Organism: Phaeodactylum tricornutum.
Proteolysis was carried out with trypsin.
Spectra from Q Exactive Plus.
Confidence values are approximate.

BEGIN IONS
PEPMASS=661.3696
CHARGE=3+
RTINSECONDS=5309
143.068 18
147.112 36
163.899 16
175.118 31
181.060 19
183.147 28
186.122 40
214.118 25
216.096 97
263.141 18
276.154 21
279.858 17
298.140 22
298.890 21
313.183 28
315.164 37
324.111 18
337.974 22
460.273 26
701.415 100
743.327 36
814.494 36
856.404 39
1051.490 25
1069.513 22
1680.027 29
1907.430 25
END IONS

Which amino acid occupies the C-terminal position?
The residue is lysine (K).

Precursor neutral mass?
The value is 1981.087 Da, the product of (m/z − 1.00728) and 3.

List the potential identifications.
SQVEQGNLVNVLLQALEK
How sure: secure, 99%

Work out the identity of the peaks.
147.112 is y1 +K, 276.154 is y2 +E, 460.273 is y4 +AL, 701.415 is y6 +LQ, 814.494 is y7 +L, 216.096 is b2 +SQ, 315.164 is b3 +V, 743.327 is b7, 856.404 is b8 +L, 1069.513 is b10 +VN, 298.140 is b3-NH3, 186.122 is internal VN-CO, 214.118 is internal VN, 313.183 is internal VNV

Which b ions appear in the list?
b2, b3, b7, b8 and b10.

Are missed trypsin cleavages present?
None.

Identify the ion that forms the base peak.
m/z 701.415 is due to y6, that is, the last 6 residues (LQALEK), charge 1+.

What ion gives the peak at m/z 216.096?
At m/z 216.096 the ion is b2, which denotes the first 2 residues (SQ), charge 1+.